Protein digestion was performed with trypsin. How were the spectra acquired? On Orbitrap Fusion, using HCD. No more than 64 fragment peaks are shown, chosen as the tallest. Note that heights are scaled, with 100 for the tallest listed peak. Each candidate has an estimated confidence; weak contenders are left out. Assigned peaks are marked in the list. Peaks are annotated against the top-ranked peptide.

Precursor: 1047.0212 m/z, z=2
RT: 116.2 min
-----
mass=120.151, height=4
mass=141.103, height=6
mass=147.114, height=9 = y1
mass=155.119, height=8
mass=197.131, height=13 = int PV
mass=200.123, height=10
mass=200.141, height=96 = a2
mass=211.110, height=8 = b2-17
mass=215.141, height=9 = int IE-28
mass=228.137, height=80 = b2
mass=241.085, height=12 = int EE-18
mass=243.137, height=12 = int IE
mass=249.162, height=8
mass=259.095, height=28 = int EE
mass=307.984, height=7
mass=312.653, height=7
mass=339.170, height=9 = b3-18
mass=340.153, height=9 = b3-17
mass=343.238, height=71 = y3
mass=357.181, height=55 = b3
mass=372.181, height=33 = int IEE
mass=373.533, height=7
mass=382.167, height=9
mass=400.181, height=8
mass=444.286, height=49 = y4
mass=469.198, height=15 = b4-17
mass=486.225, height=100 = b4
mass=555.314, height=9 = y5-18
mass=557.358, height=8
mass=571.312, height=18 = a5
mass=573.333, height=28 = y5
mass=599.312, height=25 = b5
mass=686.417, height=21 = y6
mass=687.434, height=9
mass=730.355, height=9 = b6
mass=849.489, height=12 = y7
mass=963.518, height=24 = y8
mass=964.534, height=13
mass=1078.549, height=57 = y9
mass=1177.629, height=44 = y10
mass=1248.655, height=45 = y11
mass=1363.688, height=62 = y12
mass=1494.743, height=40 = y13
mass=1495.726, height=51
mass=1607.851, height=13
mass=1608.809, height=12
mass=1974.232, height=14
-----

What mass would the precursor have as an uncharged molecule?
Evaluating 2 × (m/z − 1.00728) gives 2092.028 Da.

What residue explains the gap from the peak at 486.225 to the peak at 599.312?
Difference 113.087, in line with leucine or isoleucine (L/I) (residue mass 113.084).

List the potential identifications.
NIEELMDAVDNYIETPVK (confidence 99%)

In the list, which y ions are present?
y1, y3, y4, y5, y6, y7, y8, y9, y10, y11, y12 and y13.

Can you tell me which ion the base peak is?
m/z 486.225 is b4: the first 4 residues (NIEE), charge 1+.

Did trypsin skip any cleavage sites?
It has none.

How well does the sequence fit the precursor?
Taking 1047.0090 as the calculated m/z, the error equals +11.7 ppm.